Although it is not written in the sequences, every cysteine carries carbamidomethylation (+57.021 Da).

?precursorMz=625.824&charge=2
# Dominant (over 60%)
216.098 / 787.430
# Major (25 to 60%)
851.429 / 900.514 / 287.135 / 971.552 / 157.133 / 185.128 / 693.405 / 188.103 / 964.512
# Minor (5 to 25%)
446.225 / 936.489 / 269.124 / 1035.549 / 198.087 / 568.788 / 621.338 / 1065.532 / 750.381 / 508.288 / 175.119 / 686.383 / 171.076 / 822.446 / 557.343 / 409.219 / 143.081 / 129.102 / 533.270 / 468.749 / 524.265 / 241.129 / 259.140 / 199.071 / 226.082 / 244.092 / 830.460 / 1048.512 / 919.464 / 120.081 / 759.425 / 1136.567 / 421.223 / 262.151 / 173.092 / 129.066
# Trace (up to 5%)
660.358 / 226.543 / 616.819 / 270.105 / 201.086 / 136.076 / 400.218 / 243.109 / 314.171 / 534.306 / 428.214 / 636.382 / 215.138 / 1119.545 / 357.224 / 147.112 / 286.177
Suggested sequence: NTAITESIVM[+15.9949]R (confident)
PTMs: oxidation on M10
Explained intensity: 66%
Cleavages seen: 8 of 10
Species: Fervidobacterium pennivorans
Neutral mass: 1249.633 Da
Stretches of unproven order: N1-T2, V9-M10
Fragment matches:
int(AI-CO)	157.133
int(TA)	173.092
y(1)	175.119
int(AI)	185.128
a(2)	188.103
b(2)-H2O	198.087
b(2)-NH3	199.071
int(IT)	215.138
b(2)	216.098
a(3)	259.140
b(3)-H2O	269.124
b(3)-NH3	270.105
int(TAI)	286.177
b(3)	287.135
y(3)-CH4SO	357.224
b(4)	400.218
y(3)	421.223
y(4)	534.306
y(5)-CH4SO	557.343
prec-H2O^2	616.819
y(5)	621.338
y(6)-CH4SO	686.383
y(6)	750.381
y(7)-CH4SO	787.430
y(7)	851.429
y(8)-CH4SO	900.514
y(8)	964.512
y(9)-CH4SO	971.552
y(9)	1035.549

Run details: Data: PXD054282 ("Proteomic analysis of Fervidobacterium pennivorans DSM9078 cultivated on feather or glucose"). In terms of species, the sample is from Fervidobacterium pennivorans DSM 9078. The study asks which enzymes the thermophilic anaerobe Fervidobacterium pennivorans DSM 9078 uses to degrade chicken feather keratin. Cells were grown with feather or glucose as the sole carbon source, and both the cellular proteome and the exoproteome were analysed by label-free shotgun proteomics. Sample details: strain: DSM 9078; genome: CP003260. Digested with trypsin. Measured on Orbitrap Exploris 480.